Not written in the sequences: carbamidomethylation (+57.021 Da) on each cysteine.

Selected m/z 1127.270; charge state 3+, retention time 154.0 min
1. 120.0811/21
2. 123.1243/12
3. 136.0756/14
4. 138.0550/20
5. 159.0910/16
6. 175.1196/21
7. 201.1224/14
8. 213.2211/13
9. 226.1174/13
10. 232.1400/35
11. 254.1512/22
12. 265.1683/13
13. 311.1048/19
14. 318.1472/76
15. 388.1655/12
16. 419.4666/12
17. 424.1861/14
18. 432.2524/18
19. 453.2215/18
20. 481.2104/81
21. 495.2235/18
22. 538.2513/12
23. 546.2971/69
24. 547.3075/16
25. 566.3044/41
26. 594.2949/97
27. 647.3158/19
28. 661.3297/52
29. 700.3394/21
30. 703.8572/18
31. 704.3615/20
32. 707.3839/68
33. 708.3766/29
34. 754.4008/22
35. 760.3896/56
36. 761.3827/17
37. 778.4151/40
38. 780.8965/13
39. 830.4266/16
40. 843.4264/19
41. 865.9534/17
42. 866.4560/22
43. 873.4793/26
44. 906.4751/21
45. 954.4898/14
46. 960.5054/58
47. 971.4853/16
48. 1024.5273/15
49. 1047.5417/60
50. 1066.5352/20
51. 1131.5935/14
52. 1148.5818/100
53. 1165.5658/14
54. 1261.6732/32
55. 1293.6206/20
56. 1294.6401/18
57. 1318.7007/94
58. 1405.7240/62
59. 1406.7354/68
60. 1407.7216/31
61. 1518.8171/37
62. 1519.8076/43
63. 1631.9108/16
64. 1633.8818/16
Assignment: AVM(ox)YIIAQCVGAIVATAILSGITSSLVDNSLGR
ID confidence: confident
Molecular formula: C147H251N39O47S2; Monoisotopic mass: 3378.7891 Da; Cleavages seen: 24 of 32; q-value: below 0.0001; Protein match: Aquaporin-1 (Aqp1, Q02013); Location: 94-126; Observed mass: 3378.788 Da; Order not shown by the fragments: A1-M3, C9-V10, G11-A12, V14-A17, S30-L31
Ion assignments: 175.1196 -> y(1) +R; 232.1400 -> y(2) +G; 432.2524 -> y(4) +SL; 546.2971 -> y(5) +N; 661.3297 -> y(6) +D; 760.3896 -> y(7) +V; 873.4793 -> y(8) +L; 960.5054 -> y(9) +S; 1047.5417 -> y(10) +S; 1148.5818 -> y(11) +T; 1261.6732 -> y(12) +I; 1318.7007 -> y(13) +G; 1405.7240 -> y(14) +S; 1518.8171 -> y(15) +L; 1631.9108 -> y(16) +I; 318.1472 -> b(3) +AVM(ox); 481.2104 -> b(4) +Y; 594.2949 -> b(5) +I; 707.3839 -> b(6) +I; 778.4151 -> b(7) +A; 906.4751 -> b(8) +Q; 1165.5658 -> b(10) +CV; 1293.6206 -> b(12) +GA; 1406.7354 -> b(13) +I; 254.1512 -> b(3)-CH4SO; 201.1224 -> internal-LS; 311.1048 -> internal-M(ox)Y; 388.1655 -> internal-QCV; 424.1861 -> internal-M(ox)YI; 136.0756 -> Y immonium; 1519.8076 -> y(15) iso1

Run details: Derived from Mus musculus. Sample conditions: genotype: wild type; material: spleen; extract: integral membrane fraction (carbonate-extracted); time: adult. Peptides were produced with trypsin as the protease.